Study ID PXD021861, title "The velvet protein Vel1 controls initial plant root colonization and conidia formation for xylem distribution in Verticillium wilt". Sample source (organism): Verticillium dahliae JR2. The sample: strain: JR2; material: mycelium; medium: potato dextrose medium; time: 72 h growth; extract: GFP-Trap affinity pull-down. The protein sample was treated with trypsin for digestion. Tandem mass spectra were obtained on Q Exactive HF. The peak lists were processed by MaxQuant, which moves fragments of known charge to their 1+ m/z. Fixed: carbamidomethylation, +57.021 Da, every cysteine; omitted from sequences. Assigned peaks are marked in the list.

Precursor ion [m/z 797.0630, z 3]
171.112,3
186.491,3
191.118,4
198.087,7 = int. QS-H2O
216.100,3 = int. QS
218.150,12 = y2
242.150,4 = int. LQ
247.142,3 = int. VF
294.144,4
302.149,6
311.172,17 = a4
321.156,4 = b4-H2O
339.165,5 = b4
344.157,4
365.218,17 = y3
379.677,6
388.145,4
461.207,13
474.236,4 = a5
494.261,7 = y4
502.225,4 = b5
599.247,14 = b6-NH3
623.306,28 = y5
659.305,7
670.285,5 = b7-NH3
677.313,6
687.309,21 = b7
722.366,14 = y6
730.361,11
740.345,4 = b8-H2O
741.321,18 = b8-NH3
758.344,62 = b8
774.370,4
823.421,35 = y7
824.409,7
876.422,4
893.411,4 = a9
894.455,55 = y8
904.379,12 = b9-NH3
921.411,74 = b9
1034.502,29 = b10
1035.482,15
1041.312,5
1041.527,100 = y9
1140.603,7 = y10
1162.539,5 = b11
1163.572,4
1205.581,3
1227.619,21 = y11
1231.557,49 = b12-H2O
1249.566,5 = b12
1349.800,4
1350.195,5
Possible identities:
1) PGPSYNAAYLQSVFATVEEFAK, 99%
Mods: none | Calculated mass: 2388.1638 Da | Precursor error: +1.4 ppm | Matched intensity: 84% | Bond coverage: 16 of 21 | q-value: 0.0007 | From protein: 1,3-beta-glucanosyltransferase (BJF96_g5848, A0A2J8CNV3) | Specificity: one end was not made by the enzyme